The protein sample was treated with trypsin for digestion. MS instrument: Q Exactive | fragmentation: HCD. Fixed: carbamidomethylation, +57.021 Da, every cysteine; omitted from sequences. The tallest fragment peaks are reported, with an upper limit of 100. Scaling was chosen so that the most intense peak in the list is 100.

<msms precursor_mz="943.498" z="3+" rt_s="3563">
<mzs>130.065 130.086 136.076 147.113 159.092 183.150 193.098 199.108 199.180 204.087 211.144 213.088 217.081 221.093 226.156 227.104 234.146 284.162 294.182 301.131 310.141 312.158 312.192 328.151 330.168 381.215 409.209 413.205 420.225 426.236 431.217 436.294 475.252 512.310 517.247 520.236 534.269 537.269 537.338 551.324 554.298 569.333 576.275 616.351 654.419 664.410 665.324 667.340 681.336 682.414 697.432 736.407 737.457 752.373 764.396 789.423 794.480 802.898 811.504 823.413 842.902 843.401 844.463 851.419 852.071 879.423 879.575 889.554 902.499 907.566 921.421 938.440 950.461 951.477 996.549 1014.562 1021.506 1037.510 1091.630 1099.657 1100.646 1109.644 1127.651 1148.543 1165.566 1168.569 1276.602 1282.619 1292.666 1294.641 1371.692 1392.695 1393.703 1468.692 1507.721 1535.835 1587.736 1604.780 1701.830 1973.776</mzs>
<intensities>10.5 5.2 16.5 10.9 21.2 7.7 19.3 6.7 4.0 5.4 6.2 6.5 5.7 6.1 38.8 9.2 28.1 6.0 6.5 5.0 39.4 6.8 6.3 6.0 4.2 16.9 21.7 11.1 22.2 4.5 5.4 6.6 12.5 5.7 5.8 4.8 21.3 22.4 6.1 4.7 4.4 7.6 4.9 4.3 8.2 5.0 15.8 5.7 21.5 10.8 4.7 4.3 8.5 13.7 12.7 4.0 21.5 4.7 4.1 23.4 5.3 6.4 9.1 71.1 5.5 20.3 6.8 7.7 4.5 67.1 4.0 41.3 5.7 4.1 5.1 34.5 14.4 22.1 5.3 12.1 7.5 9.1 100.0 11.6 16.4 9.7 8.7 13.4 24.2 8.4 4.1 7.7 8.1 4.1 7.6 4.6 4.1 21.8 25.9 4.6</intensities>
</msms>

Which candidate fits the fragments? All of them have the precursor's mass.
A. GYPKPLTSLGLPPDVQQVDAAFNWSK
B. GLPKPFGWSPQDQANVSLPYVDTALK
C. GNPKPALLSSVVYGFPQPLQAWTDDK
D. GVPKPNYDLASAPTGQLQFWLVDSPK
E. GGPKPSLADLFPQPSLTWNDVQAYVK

Answer: A, GYPKPLTSLGLPPDVQQVDAAFNWSK. Counting the matched b and y ions gives 20 for A, 2 for B, 2 for C, 2 for D and 1 for E.

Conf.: 0.99
Annotated peaks:
147.11	y1 +K
234.15	y2 +S
420.23	y3 +W
534.27	y4 +N
681.34	y5 +F
752.37	y6 +A
823.41	y7 +A
938.44	y8 +D
1037.51	y9 +V
1165.57	y10 +Q
1392.70	y12 +VQ
1507.72	y13 +D
1604.78	y14 +P
802.90	y14^2
1701.83	y15 +P
851.42	y15^2
221.09	b2 +GY
844.46	b8
1014.56	b10 +LG
1127.65	b11 +L
130.09	y1-NH3
517.25	y4-NH3
921.42	y8-NH3
1148.54	y10-NH3
1276.60	y11-NH3
1587.74	y14-NH3
842.90	y15-NH3^2
996.55	b10-H2O
1109.64	b11-H2O
193.10	a2
1099.66	a11
183.15	PL-CO internal
211.14	PL internal
213.09	PD internal
226.16	PK internal
294.18	PLT-H2O internal
301.13	NW internal
310.14	PPD internal
312.16	PDV internal
312.19	PLT internal
409.21	PPDV internal
436.29	PKPL internal
512.31	PLTSL internal
537.27	PPDVQ internal
537.34	PKPLT internal
569.33	PLTSLG internal
665.32	PPDVQQ internal
667.34	PDVQQV internal
136.08	imm(Y)
159.09	imm(W)
843.40	y15-NH3^2+i
1393.70	y12+i